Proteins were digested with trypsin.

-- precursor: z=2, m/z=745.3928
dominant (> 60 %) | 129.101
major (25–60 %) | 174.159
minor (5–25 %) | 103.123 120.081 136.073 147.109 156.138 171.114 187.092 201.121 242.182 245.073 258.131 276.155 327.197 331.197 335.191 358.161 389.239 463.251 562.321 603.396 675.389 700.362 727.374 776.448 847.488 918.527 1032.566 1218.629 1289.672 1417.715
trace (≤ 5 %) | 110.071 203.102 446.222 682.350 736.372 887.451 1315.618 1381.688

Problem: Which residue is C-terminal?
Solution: Residue: lysine (K).

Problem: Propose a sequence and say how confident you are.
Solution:
1) SIAGENAATIVQSTK, secure

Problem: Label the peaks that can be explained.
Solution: 335.191 = y3 | 463.251 = y4 | 562.321 = y5 | 776.448 = y7 | 847.488 = y8 | 918.527 = y9 | 1032.566 = y10 | 1218.629 = y12 | 1289.672 = y13 | 201.121 = b2 | 129.101 = y1-H2O | 446.222 = y4-NH3

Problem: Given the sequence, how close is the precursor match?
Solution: The calculated m/z equals 745.3965; accordingly, the error equals -4.9 ppm.

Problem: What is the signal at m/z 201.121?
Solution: For m/z 201.121, the assignment is b2: the first 2 residues (SI), charge 1+.